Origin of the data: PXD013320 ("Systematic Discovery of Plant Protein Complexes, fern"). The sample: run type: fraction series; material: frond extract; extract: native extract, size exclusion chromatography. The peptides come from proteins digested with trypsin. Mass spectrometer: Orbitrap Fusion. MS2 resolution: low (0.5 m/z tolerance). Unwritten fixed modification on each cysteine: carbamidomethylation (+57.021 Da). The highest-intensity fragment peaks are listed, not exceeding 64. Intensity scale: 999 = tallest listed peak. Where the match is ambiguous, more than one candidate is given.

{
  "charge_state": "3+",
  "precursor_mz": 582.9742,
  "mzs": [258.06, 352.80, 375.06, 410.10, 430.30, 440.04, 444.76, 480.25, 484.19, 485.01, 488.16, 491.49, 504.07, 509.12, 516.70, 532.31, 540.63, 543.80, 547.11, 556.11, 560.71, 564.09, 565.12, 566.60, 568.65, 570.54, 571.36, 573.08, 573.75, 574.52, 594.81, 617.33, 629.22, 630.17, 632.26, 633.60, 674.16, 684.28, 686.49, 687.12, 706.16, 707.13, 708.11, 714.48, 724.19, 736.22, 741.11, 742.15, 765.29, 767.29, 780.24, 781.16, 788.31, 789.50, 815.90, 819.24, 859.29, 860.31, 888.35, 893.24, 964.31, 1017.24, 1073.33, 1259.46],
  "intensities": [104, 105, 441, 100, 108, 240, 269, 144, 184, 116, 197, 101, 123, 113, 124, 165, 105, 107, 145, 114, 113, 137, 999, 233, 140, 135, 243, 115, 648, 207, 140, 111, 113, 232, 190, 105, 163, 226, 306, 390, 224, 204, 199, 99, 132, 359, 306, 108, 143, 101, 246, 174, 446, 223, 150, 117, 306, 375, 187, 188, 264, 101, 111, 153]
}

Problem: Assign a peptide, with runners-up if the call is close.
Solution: VAEAIAEGFANWLVEK (confidence 99%)

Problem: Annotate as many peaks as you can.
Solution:
375.06	y3
430.30	y7^2
444.76	b9^2
480.25	b10^2
484.19	b5
488.16	y4
532.31	y9^2
630.17	b12^2
632.26	y11^2
674.16	y5
684.28	b7
687.12	b13^2
724.19	y13^2
736.22	b14^2
741.11	b8
742.15	b8 13C
788.31	y6
789.50	y6 13C
859.29	y7
888.35	b9
1073.33	b11
1259.46	b12

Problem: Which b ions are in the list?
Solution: b5, b7, b8, b9, b10, b11, b12, b13 and b14.

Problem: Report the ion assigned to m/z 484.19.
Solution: The peak at m/z 484.19 comes from b5, that is, the first 5 residues (VAEAI), charge 1+.